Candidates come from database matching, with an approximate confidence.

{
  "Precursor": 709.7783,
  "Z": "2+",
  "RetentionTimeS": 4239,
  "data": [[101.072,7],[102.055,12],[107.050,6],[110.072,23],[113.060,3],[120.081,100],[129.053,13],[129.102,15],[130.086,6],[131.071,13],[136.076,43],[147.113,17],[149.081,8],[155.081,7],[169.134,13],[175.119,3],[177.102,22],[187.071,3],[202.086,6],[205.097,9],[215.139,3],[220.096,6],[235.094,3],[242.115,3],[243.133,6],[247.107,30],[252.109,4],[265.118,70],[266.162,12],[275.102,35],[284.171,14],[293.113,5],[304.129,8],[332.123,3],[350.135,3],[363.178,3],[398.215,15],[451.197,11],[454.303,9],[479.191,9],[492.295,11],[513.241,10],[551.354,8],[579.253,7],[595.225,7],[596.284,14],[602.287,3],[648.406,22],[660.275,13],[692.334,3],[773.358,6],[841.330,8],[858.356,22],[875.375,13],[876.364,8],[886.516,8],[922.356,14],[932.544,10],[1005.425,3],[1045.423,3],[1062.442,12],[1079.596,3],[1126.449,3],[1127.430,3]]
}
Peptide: EYGFC[Methylthio]IM[Oxidation]DNHK (very strong, 99%)
PTMs: methylthio (MMTS) blocking on C5 and oxidation on M7
Calculated mass: 1417.5465 Da
Precursor error: -3.1 ppm
Bond coverage: 9 of 10
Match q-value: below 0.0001
Taxon: Homo sapiens
Residues the ladder does not order: E1-Y2
Annotation: 147.11 = y1, 284.17 = y2, 398.22 = y3, 513.24 = y4, 660.28 = y5, 773.36 = y6, 922.36 = y7, 1126.45 = y9, 293.11 = b2, 350.14 = b3, 129.10 = y1-H2O, 130.09 = y1-NH3, 266.16 = y2-H2O, 858.36 = y7-CH4SO, 1005.43 = y8-CH4SO, 1062.44 = y9-CH4SO, 275.10 = b2-H2O, 332.12 = b3-H2O, 479.19 = b4-H2O, 102.06 = a1, 265.12 = a2, 177.10 = internal GF-CO, 205.10 = internal GF, 252.11 = internal NH, 110.07 = immonium H, 120.08 = immonium F, 136.08 = immonium Y

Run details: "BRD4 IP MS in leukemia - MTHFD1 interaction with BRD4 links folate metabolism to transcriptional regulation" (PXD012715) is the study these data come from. Taxon: Homo sapiens. The sample: material: nuclear extract of leukemia cells; extract: BRD4 immunopurification, on-bead digest. The protein sample was treated with trypsin for digestion. Instrument = Q Exactive; fragmentation = HCD.